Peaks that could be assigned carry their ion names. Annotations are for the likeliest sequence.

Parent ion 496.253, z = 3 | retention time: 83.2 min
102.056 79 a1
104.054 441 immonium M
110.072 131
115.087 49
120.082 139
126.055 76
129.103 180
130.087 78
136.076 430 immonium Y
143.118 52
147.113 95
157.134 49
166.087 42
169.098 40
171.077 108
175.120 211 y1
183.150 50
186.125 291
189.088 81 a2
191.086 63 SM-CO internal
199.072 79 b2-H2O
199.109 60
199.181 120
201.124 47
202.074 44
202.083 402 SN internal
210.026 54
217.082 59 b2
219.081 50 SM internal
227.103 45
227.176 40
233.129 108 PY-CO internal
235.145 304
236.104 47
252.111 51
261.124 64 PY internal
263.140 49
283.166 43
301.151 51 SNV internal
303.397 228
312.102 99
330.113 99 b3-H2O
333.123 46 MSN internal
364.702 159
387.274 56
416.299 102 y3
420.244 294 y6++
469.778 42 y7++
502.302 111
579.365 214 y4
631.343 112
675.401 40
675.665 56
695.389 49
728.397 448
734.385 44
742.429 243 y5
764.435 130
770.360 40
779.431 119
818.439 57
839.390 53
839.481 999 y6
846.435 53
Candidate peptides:
  ESMSNVPYYLKR - 99%
Mods: none; Elemental formula: C66H103N17O20S; Monoisotopic mass: 1485.7286 Da; Backbone bonds with an ion: 7 of 11; Source protein: Acetyl-CoA acetyltransferase 1, isoform A (Acat1, Q9W3N9); Location: 137-148; Protein's organism: Drosophila melanogaster; Observed mass: 1485.737 Da; Peptide ends: one end was not made by the enzyme; Order taken from the database: E1-S2, M3-N5, L10-K11

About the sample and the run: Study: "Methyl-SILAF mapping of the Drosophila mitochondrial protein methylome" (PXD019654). Taxonomy: Drosophila melanogaster. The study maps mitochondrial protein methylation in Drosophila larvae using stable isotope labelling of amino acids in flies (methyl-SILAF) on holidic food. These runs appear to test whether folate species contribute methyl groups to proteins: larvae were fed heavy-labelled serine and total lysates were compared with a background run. Digestion protease: trypsin. The peptide ions were fragmented by HCD.